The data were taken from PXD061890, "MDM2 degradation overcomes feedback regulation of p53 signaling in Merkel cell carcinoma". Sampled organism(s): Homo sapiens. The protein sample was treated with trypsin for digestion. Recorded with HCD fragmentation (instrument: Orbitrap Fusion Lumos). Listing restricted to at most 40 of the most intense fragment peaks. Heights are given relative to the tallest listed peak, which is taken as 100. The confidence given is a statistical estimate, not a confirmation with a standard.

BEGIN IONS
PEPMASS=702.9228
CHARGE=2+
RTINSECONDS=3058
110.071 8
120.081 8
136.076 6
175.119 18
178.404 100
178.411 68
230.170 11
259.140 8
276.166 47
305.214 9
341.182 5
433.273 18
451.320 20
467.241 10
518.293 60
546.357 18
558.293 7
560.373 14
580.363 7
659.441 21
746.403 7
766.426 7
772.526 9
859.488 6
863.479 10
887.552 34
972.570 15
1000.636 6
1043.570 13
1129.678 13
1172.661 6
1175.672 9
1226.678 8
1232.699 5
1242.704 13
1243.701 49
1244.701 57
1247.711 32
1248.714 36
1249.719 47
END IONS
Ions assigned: [(175.119, "y1"), (276.166, "y2"), (518.293, "y4"), (746.403, "y6"), (859.488, "y7"), (972.570, "y8"), (433.273, "b1"), (546.357, "b2"), (659.441, "b3"), (772.526, "b4"), (887.552, "b5"), (1000.636, "b6"), (1129.678, "b7"), (259.140, "y2-NH3"), (305.214, "whole tag")]
Proposed peptide: (tmtpro)-QLIIDLETR
Probability: 99%
Also possible: nothing close
Modified residues: a TMTpro tag on the N-terminus | Elemental formula: C56[13C]7H110N14[15N]2O19 | Monoisotopic mass: 1403.8309 Da | Precursor error: +0.1 ppm | Bonds covered: 8 of 8 | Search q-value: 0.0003 | Source protein: Caspase-9 (CASP9, P55211) | Position in protein: 57-65 | Organism: Homo sapiens | Neutral mass: 1403.831 Da | Residues whose order the peaks leave open: none